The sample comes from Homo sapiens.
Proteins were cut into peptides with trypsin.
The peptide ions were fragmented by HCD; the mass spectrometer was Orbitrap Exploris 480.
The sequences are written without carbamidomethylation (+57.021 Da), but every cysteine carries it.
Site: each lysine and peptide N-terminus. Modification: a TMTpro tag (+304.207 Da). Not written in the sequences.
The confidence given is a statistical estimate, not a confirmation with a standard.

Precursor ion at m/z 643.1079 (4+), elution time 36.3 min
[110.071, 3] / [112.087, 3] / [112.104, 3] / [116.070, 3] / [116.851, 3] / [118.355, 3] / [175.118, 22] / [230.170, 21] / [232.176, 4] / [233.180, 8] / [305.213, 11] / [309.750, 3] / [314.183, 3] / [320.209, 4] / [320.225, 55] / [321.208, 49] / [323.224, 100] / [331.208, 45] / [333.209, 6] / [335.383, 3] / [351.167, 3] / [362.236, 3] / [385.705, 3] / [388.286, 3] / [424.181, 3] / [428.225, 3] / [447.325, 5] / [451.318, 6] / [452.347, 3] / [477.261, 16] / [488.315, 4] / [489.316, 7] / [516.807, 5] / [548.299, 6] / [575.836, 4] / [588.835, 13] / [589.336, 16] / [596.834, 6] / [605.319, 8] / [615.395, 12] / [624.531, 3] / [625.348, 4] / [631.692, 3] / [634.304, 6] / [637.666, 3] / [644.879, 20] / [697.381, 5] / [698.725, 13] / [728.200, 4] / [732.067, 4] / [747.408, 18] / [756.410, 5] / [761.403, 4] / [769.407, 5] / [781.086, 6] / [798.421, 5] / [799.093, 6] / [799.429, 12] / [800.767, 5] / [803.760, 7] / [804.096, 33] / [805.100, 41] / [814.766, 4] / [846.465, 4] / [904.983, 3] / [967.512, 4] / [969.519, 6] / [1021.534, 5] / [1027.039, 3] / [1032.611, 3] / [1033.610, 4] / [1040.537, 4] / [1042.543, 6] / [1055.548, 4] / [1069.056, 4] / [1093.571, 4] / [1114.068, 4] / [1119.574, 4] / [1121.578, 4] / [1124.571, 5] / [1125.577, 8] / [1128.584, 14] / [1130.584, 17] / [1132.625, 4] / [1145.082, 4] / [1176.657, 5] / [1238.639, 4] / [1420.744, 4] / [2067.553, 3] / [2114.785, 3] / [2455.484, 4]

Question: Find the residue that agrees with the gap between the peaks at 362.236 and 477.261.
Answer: Gap of 115.025 observed, consistent with residue mass 115.027 for aspartate (D).

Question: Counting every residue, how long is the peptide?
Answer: The peptide has 18 residues.

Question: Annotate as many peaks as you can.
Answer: 175.12 [y1] | 331.21 [y3] | 1032.61 [y7] | 516.81 [y7++] | 1176.66 [y9] | 588.84 [y9++] | 362.24 [b1] | 477.26 [b2] | 548.30 [b3] | 605.32 [b4] | 575.84 [b6++] | 697.38 [b9++] | 769.41 [b11++] | 314.18 [y3-NH3] | 428.23 [y4-H2O] | 112.09 [immonium R-NH3] | 305.21 [cleaved tag] | 589.34 [y9++ 13C] | 1033.61 [y7 13C]

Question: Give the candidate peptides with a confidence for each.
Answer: GDAGP[+15.9949]KGADGSPGKDGVR, very likely

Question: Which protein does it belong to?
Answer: Collagen alpha-1(I) chain (COL1A1, P02452), residues 746 to 763.

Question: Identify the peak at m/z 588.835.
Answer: The peak at m/z 588.835 is the ion y9++, which here means the last 9 residues (GSPGKDGVR), charge 2+.

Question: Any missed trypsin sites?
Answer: 2 in total, after K6 and K14.